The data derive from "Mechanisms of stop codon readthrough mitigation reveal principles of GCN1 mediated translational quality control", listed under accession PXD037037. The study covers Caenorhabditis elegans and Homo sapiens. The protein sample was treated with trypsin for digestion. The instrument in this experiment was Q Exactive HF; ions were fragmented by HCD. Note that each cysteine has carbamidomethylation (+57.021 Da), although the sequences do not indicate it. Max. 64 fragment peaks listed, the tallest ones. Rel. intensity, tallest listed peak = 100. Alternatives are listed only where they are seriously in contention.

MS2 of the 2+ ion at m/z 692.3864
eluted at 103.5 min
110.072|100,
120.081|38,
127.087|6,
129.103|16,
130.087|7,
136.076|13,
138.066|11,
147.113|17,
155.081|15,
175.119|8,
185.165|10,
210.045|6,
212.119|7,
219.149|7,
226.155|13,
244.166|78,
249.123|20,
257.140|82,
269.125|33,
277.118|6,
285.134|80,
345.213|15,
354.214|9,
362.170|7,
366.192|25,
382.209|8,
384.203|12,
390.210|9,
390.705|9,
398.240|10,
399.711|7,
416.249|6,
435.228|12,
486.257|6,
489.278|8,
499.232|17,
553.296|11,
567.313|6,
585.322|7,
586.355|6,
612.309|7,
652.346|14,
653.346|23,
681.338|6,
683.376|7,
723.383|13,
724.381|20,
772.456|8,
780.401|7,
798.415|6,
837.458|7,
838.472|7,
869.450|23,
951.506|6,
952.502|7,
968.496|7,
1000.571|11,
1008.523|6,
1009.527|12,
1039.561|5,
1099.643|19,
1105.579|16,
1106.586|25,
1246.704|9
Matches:
1. HFVDISVAVATPK - 99%
Calculated monoisotopic mass: 1382.7558 Da
Matched intensity: 64%
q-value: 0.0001
Protein match: Dihydrolipoyllysine-residue succinyltransferase component of 2-oxoglutarate dehydrogenase complex, mitochondrial (dlst-1, O45148)
Taxon: Caenorhabditis elegans
Neutral mass: 1382.758 Da
Fragment annotation: 110.072 imm. H, 120.081 imm. F, 129.103 y1-H2O, 130.087 y1-NH3, 147.113 y1, 226.155 y2-H2O, 244.166 y2, 257.140 a2, 285.134 b2, 345.213 y3, 362.170 int. FVD, 366.192 b3-H2O, 384.203 b3, 390.705 b7-H2O^2, 398.240 y4-H2O, 399.711 b7^2, 416.249 y4, 435.228 b8^2, 499.232 b4, 586.355 y6, 612.309 b5, 681.338 b6-H2O, 683.376 precursor-H2O^2, 772.456 y8, 780.401 b7-H2O, 798.415 b7, 869.450 b8, 1000.571 y10, 1039.561 b10, 1099.643 y11, 1246.704 y12
Probable second peptide in the scan: FEPGNLAYVTGGR [z=2] - 175.119 y1, 277.118 b2, 390.210 y4, 489.278 y5, 652.346 y6, 723.383 y7